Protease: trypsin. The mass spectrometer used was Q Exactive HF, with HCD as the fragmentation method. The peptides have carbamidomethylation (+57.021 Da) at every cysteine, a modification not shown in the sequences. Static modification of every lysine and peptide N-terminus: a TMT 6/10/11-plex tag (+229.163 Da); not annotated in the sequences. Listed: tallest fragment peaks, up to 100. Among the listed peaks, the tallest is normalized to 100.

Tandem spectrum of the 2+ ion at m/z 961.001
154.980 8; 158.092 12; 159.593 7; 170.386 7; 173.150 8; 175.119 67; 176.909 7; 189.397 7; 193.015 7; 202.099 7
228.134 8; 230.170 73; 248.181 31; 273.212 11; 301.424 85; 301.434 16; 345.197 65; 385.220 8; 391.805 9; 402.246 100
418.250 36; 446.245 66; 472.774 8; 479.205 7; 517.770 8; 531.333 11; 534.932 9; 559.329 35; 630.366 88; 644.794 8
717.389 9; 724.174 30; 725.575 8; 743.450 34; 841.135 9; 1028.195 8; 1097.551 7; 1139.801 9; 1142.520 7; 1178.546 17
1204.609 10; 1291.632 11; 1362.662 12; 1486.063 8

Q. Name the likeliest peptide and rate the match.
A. DTIALCTAESIDNLR (0.99)

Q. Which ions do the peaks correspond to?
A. 175.12 -> y1, 402.25 -> y3, 717.39 -> y6, 1178.55 -> y10, 1362.66 -> y12, 345.20 -> b1, 446.25 -> b2, 559.33 -> b3, 630.37 -> b4, 743.45 -> b5, 1204.61 -> b9, 1291.63 -> b10, 158.09 -> y1-NH3, 385.22 -> y3-NH3, 418.25 -> a2, 531.33 -> a3, 228.13 -> int(NL), 230.17 -> cleaved tag

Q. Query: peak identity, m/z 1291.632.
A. The peak at m/z 1291.632 comes from b10, that is, the first 10 residues (DTIALCTAES), charge 1+.

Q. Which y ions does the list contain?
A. y1, y3, y6, y10 and y12.

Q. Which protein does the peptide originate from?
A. Phospholipid-transporting ATPase 11C (Atp11c, Q9QZW0), residues 192 to 206.